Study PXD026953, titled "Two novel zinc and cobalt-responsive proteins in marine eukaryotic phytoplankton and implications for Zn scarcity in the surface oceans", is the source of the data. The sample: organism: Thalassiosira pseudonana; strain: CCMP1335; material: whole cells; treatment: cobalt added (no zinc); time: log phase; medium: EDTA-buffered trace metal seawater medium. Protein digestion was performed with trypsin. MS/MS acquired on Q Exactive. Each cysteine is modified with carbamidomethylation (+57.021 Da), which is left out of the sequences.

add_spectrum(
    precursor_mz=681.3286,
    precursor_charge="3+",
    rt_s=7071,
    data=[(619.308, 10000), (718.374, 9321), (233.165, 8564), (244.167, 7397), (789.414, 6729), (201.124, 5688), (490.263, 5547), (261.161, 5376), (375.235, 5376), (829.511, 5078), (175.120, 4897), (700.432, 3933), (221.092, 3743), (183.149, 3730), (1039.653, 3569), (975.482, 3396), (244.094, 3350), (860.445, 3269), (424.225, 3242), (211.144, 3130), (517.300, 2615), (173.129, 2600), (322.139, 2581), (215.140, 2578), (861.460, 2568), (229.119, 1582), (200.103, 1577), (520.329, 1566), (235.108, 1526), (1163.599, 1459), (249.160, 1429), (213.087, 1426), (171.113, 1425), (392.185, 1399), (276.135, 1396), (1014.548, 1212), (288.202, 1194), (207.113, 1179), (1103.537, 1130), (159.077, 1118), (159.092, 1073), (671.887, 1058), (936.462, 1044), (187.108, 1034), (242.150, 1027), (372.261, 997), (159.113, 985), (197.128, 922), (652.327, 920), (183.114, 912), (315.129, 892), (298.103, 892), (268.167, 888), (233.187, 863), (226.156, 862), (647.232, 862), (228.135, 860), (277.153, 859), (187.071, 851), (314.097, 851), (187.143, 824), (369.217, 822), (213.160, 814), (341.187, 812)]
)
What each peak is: 159.08 -> int. DA-CO, 171.11 -> int. AV, 173.13 -> int. SI-CO, 175.12 -> y1, 183.11 -> int. SI-H2O, 187.07 -> int. DA, 200.10 -> int. AQ, 201.12 -> int. SI, 229.12 -> int. LD, 233.17 -> a2, 242.15 -> int. AAV, 244.09 -> int. QD, 261.16 -> b2, 288.20 -> y2, 315.13 -> int. AQD, 375.24 -> y3, 392.19 -> int. YLD, 424.23 -> b3, 490.26 -> y4, 619.31 -> y5, 718.37 -> y6, 789.41 -> y7, 860.45 -> y8, 975.48 -> y9, 1103.54 -> y10
First choice: FIYLDSEAQDAAVEDSIR - almost certain
Molecular formula: C89H136N22O33
Intensity explained: 56%
Bond coverage: 12 of 17
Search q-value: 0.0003
Protein match: Solute-binding protein family 5 domain-containing protein (THAPSDRAFT_bd938, B8LEL7)
Residues the ladder does not order: F1-I2, L4-A8